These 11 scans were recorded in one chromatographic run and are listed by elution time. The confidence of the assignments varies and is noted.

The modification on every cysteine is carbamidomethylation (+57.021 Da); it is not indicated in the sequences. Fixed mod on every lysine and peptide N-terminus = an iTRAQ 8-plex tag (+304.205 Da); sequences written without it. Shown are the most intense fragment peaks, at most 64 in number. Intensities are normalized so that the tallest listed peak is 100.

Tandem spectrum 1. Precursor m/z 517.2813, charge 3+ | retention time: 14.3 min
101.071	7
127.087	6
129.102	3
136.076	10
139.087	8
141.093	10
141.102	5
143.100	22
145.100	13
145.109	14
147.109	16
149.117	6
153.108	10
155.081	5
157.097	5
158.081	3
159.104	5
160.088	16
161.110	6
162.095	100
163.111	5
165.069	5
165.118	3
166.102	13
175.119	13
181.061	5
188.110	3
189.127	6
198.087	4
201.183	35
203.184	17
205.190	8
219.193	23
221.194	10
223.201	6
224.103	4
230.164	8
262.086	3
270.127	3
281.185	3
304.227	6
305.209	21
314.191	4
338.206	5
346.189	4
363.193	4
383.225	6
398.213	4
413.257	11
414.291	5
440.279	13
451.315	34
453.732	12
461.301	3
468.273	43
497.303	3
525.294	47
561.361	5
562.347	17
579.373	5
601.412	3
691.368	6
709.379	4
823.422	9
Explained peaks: y1 (451.32); y2 (579.37); b1 (468.27); b2 (525.29); b4 (709.38); b5 (823.42); y2-H2O (561.36); y2-NH3 (562.35); b4-H2O (691.37); a1 (440.28); a2 (497.30); immonium Q (101.07); immonium Y (136.08); whole tag (305.21)
Proposed peptides: {"YGPSNM[+15.9949]QK isolated at M+1": "99%"}
Formula: C53[13C]14H109N17[15N]2O20S
Source protein: Phycobiliprotein ApcE (apcE, B0JW16)
Precursor neutral mass: 1548.822 Da (M+1 peak)
Residues the ladder does not order: P3-S4

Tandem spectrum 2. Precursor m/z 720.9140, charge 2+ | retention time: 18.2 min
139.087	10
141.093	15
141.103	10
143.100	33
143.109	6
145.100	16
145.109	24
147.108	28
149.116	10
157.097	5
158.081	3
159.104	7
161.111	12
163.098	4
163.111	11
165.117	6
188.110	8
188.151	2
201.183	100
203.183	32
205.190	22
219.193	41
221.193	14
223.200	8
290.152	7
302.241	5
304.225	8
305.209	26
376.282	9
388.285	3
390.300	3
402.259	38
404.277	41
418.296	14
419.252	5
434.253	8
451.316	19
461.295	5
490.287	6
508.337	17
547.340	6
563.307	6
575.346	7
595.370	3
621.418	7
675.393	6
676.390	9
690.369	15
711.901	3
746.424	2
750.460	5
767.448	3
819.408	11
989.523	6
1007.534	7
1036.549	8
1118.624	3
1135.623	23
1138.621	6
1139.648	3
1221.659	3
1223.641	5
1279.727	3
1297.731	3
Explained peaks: y1 (451.32); y2 (508.34); y3 (621.42); y4 (750.46); y7 (1036.55); b1 (404.28); b2 (461.30); b3 (575.35); b4 (690.37); b5 (819.41); b7 (989.52); a1 (376.28); a3 (547.34); precursor-NH3²⁺ (711.90); whole tag (305.21)
Proposed peptides: {"VGNDELGK isolated at M+1": "99%"}
Formula: C48[13C]14H106N16[15N]2O20
Precursor neutral mass: 1439.813 Da (M+1 peak)
Residues the ladder does not order: none

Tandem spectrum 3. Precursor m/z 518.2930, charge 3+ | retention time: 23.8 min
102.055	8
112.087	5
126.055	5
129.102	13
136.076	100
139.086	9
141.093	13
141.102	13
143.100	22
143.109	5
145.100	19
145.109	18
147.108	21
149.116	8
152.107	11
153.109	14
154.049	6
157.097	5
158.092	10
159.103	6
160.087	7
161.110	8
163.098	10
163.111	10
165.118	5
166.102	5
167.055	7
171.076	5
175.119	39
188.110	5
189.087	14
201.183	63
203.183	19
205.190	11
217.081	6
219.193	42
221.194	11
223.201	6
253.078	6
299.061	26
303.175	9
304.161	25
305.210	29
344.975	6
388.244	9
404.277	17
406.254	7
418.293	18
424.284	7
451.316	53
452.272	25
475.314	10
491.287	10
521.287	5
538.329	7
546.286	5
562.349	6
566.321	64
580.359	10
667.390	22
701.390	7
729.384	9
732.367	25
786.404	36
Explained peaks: y1 (451.32); y2 (580.36); y3 (667.39); b2 (566.32); b3 (729.38); b4 (786.40); y2-H2O (562.35); a1 (424.28); a2 (538.33); a3 (701.39); immonium E (102.06); immonium Y (136.08); whole tag (305.21)
Proposed peptides: {"FNYGVSEK isolated at M+1": "99%"}
Formula: C57[13C]14H110N16[15N]2O20
Source protein: Small ribosomal subunit protein uS4 (rpsD, B0JLP1)
Precursor neutral mass: 1551.857 Da (M+1 peak)
Residues the ladder does not order: F1-N2

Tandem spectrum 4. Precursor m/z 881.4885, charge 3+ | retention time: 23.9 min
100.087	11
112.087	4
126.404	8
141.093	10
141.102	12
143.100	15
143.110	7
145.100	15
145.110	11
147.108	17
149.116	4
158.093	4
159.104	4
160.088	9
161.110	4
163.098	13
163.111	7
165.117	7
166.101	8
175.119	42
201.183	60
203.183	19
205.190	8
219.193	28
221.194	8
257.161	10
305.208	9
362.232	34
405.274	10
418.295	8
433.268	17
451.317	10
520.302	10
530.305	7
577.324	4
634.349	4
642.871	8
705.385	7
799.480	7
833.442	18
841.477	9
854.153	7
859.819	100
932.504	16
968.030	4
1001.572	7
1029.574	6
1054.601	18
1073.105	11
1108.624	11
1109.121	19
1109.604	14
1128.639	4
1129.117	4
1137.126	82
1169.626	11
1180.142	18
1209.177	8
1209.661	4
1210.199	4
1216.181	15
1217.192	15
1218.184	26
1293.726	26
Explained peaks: y1 (175.12); y6 (530.31); y9 (799.48); y12 (1054.60); y15 (1293.73); b1 (362.23); b2 (433.27); b3 (520.30); b4 (577.32); b5 (634.35); b6 (705.39); b7 (833.44); b8 (932.50); y1-NH3 (158.09); y2-NH3 (257.16); y13-NH3 (1108.62); b10-CH4SO (1128.64); a2 (405.27); precursor-CH4SO³⁺ (859.82); immonium R-NH3 (112.09)
Proposed peptides: {"GASGGAQVIM[+15.9949]RPAAPGTGVIAGGAVR isolated at M+1": "99%"}
Formula: C105[13C]7H193N36[15N]O34S
Source protein: Small ribosomal subunit protein uS5 (rpsE, B0JHY7)
Precursor neutral mass: 2641.444 Da (M+1 peak)
Residues the ladder does not order: I9-R11, P12-A14, P15-T17, G18-I20, A21-V25

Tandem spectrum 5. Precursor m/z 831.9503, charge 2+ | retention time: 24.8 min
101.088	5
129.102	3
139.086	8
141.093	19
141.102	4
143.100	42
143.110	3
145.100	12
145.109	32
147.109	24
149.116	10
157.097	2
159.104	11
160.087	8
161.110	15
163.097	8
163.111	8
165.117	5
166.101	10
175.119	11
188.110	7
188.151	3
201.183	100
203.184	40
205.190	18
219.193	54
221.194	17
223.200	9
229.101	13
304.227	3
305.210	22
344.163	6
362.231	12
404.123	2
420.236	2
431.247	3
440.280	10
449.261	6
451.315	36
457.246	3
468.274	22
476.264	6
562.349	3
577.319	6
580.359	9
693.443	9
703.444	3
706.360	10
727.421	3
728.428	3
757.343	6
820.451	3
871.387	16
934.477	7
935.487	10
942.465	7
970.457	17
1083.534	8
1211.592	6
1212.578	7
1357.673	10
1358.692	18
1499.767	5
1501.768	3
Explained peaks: y1 (451.32); y2 (580.36); y3 (727.42); b1 (362.23); b2 (449.26); b3 (577.32); b4 (706.36); b6 (934.48); y2-H2O (562.35); b2-H2O (431.25); whole tag (305.21); y3 iso1 (728.43); b6 iso1 (935.49)
Proposed peptides: {"GSQELDFEK isolated at M+2": "90%"}
Formula: C59[13C]14H117N17[15N]2O24
Source protein: Extracellular solute-binding protein (MAE_05240, B0JP35)
Precursor neutral mass: 1661.886 Da (M+2 peak)
Residues the ladder does not order: L5-D6

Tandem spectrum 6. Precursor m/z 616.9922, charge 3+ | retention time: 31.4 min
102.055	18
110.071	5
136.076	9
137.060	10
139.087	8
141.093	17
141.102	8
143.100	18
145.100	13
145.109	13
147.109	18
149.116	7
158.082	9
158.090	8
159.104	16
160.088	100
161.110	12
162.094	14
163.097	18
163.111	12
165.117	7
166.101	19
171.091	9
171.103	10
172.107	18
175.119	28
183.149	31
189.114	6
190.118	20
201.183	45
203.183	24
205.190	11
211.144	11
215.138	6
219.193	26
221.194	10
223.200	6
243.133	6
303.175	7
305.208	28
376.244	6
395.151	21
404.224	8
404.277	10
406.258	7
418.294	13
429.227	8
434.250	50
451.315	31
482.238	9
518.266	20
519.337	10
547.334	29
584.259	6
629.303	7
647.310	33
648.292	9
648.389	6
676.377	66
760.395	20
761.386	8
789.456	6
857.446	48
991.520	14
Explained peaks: y1 (175.12); y3 (303.18); y4 (404.22); y5 (518.27); y6 (647.31); y7 (760.40); y8 (857.45); y8²⁺ (429.23); b1 (434.25); b2 (547.33); b3 (676.38); b4 (789.46); b6 (991.52); y1-NH3 (158.09); y6-H2O (629.30); a1 (406.26); a2 (519.34); a3 (648.39); immonium E (102.06)
Proposed peptides: {"EIELSDPLENTGAR isolated at M+1": "99%"}
Formula: C71[13C]7H130N21[15N]O29
Source protein: Chaperonin GroEL (groEL2, B0JMZ9)
Precursor neutral mass: 1847.955 Da (M+1 peak)
Residues the ladder does not order: S5-D6, G12-A13

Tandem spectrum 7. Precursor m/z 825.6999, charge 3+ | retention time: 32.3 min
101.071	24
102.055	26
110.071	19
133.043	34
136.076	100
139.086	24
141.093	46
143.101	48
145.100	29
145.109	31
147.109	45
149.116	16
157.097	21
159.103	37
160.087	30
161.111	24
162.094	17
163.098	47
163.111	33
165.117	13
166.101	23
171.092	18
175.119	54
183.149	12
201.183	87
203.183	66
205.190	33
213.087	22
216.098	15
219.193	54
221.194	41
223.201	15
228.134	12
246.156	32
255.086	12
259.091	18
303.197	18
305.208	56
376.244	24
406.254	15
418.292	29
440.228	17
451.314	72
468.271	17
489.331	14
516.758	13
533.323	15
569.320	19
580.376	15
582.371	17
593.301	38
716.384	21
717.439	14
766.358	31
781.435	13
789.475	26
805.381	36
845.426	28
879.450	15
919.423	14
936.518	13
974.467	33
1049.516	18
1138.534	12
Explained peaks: y1 (175.12); y2 (246.16); y5 (593.30); y7 (805.38); y8 (919.42); b1 (406.25); b2 (569.32); b3 (716.38); b4 (845.43); b5 (974.47); immonium Q (101.07); immonium E (102.06); immonium C(cam) (133.04); immonium Y (136.08); whole tag (305.21)
Proposed peptides: {"TYFEEYCQENPDAFEAR isolated at M+2": "95%"}
Formula: C102[13C]7H153N26[15N]O37S
Source protein: CP12 polypeptide (MAE_59170, B0JJ31)
Precursor neutral mass: 2474.078 Da (M+2 peak)
Residues the ladder does not order: Y6-E9, P11-D12, A13-E15

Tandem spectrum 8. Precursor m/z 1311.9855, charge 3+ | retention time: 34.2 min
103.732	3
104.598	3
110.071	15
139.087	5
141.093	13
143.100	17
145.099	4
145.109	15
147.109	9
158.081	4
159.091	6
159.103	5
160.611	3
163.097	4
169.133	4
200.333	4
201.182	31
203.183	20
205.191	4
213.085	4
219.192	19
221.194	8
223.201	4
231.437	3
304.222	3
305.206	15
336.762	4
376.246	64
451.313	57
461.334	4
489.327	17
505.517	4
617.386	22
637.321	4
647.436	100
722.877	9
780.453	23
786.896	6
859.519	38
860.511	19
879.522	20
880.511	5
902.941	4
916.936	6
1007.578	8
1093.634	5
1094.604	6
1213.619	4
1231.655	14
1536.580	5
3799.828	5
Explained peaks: y1 (451.31); y3 (647.44); y5 (859.52); b1 (376.25); b2 (489.33); b3 (617.39); b4 (780.45); b5 (879.52); b6 (1007.58); b7 (1094.60); b8 (1231.66); b11²⁺ (786.90); a2 (461.33); internal PD (213.09); immonium H (110.07); immonium W (159.09)
Proposed peptides: {"AIQYVQSHPDEVCPAGWQEGDATMVPDPVK isolated at M+1": "90%"}
Formula: C159[13C]14H266N44[15N]2O54S2
Source protein: thioredoxin-dependent peroxiredoxin (MAE_35830, B0JNH5)
Precursor neutral mass: 3932.935 Da (M+1 peak)
Residues the ladder does not order: P9-E11, V12-V25, P26-D27, P28-V29

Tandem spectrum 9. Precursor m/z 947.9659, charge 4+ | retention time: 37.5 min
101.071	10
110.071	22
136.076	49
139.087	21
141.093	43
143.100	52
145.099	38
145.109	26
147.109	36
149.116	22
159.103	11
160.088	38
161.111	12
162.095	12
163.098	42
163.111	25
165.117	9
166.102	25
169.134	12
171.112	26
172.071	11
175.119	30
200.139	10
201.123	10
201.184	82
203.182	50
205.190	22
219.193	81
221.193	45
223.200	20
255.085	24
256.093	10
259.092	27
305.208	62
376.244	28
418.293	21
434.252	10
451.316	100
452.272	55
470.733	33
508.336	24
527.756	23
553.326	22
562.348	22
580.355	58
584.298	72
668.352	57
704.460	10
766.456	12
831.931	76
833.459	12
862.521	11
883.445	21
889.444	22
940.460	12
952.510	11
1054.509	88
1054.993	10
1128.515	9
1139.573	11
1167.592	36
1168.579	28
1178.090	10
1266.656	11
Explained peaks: y1 (451.32); y2 (580.36); y4 (766.46); y11²⁺ (831.93); y12²⁺ (889.44); y15²⁺ (1054.99); b2 (553.33); b3 (668.35); b5 (883.45); b6 (940.46); b7 (1054.51); b8 (1167.59); b9 (1266.66); y2-H2O (562.35); immonium Q (101.07); immonium Y (136.08); whole tag (305.21)
Proposed peptides: {"FTDSQGNIVADNLSEDN[+0.9840]YRDYIGESVEK isolated at M+1": "90%"}
Formula: C149[13C]14H251N41[15N]2O60
Source protein: Bidirectional hydrogenase hydrogenase subunit (hoxH, B0JU55)
Precursor neutral mass: 3787.834 Da (M+1 peak)
Residues the ladder does not order: F1-T2, S4-Q5, A10-L13, S14-D16, Y18-E24, S25-V26

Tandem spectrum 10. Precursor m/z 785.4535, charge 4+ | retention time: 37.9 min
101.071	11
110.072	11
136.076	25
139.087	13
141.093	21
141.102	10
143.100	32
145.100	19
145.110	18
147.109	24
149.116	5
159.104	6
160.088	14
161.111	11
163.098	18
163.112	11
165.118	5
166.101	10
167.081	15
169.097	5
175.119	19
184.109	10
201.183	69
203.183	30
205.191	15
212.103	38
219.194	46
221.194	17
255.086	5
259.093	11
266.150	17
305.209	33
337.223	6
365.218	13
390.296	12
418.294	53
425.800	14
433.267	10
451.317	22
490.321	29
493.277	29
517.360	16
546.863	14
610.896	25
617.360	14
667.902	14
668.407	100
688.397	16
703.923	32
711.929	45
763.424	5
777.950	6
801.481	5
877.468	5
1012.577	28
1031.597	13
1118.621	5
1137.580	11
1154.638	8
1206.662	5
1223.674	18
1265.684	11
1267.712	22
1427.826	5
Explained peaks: y1 (175.12); y5 (617.36); y6 (688.40); y7 (801.48); y9 (1012.58); y11 (1223.67); b1 (418.29); b2 (517.36); b4 (763.42); b5 (877.47); b7²⁺ (711.93); y11-NH3 (1206.66); a1 (390.30); internal PPA (266.15); internal PPAV (365.22); internal PPAVQ (493.28); immonium Q (101.07); whole tag (305.21)
Proposed peptides: {"LVMDNLKPPAVQPNPNLALLSER isolated at M+1": "98%"}
Formula: C126[13C]14H237N37[15N]2O39S
Source protein: Two-component response regulator (MAE_19750, B0JXH0)
Precursor neutral mass: 3137.785 Da (M+1 peak)
Residues the ladder does not order: M3-D4, L6-K7, P8-Q12, P13-N14, P15-N16, L19-E22

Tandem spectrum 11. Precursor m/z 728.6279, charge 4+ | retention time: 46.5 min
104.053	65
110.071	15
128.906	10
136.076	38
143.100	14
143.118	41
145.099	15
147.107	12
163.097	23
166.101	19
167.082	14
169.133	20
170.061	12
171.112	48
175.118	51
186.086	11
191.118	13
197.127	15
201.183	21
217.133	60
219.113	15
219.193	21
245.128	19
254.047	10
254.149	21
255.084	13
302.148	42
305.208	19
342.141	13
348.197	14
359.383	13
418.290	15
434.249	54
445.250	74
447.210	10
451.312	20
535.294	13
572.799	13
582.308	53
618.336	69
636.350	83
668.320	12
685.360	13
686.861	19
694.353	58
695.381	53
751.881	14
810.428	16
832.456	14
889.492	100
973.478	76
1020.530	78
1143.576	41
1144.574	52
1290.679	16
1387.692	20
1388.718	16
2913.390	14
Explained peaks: y1 (175.12); y4 (445.25); y5 (582.31); y6 (695.38); y6²⁺ (348.20); y7 (810.43); y8 (973.48); y10 (1143.58); y11 (1290.68); y12 (1387.69); y12²⁺ (694.35); b1 (434.25); b2 (535.29); b3 (636.35); b5 (832.46); b6 (889.49); b7 (1020.53); y12-H2O²⁺ (685.36); b3-H2O (618.34); internal AV-CO (143.12); internal PV-CO (169.13); internal AV (171.11); internal AN (186.09); internal FA-CO (191.12); internal PV (197.13); internal PF-CO (217.13); internal FA (219.11); internal PF (245.13); internal PVG (254.15); internal PFG (302.15); immonium M (104.05); immonium H (110.07); immonium Y (136.08); whole tag (305.21); y10 iso1 (1144.57)
Proposed peptides: {"ETTPVGMFAVANPFGLYDLHGNVR isolated at M+2": "80%", "ETTPVGMFAVAN[+0.9840]PFGLYDLHGNVR isolated at M+1": "20%"}
Either deamidation, or the instrument picked a heavier isotope.
Source protein: Sulfatase-modifying factor enzyme-like domain-containing protein (MAE_23970, B0JH67)
Precursor neutral mass: 2910.482 Da (M+2 peak)

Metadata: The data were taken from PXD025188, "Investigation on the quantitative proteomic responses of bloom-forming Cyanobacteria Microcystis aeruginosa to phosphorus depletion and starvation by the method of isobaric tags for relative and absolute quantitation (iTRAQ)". The sample was taken from Microcystis aeruginosa. Cells ground in liquid nitrogen, TCA/acetone precipitation, SDT lysis, FASP trypsin digestion, 8-plex iTRAQ labelling, pooled, SCX fractionation into 15 fractions, C18 nanoLC-MS/MS (60 min) on Q Exactive, positive mode, top-10 HCD. Experimental condition: strain: FACHB-905; material: cells; medium: BG-11 with varied phosphorus; time: 7 days; mixed conditions: phosphorus 5.4 mg/L (2 replicates), 0.054 mg/L (3 replicates), 0 mg/L (3 replicates); fraction: SCX fraction 8. Proteolysis was carried out with trypsin. The spectra come from Q Exactive HF, and fragmentation was by HCD.